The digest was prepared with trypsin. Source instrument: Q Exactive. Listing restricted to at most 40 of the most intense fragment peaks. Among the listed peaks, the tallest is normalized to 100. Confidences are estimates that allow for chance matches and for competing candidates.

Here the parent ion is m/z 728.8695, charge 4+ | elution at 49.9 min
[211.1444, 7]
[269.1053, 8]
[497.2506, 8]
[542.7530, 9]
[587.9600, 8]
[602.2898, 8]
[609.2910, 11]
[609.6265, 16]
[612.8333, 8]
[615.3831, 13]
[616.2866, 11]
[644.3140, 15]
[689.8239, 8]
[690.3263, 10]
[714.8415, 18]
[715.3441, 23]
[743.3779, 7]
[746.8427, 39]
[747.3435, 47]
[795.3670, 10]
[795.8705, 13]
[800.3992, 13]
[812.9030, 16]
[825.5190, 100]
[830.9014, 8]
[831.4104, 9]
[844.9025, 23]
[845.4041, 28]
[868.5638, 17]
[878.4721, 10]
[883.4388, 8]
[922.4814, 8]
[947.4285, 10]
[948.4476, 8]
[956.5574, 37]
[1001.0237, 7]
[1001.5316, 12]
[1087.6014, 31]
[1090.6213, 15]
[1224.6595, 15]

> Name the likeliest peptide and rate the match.
RPENFVGM(ox)HFFNPVHMMPLVEVIR
Reliability: 99%
Close rivals: nothing close

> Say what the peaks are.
[(211.1444, "int. PL"), (269.1053, "int. HM"), (497.2506, "b4"), (542.7530, "b9(2+)"), (609.2910, "b15(3+)"), (609.6265, "b15(3+) isotope"), (612.8333, "y10(2+)"), (615.3831, "y5"), (616.2866, "b10(2+)"), (644.3140, "b5"), (689.8239, "b11(2+)"), (690.3263, "b11(2+) isotope"), (743.3779, "b6"), (746.8427, "b12(2+)"), (747.3435, "b12(2+) isotope"), (795.3670, "b13(2+)"), (795.8705, "b13(2+) isotope"), (800.3992, "b7"), (825.5190, "y7"), (844.9025, "b14(2+)"), (845.4041, "b14(2+) isotope"), (883.4388, "b8-CH4SO"), (956.5574, "y8"), (1087.6014, "y9"), (1224.6595, "y10")]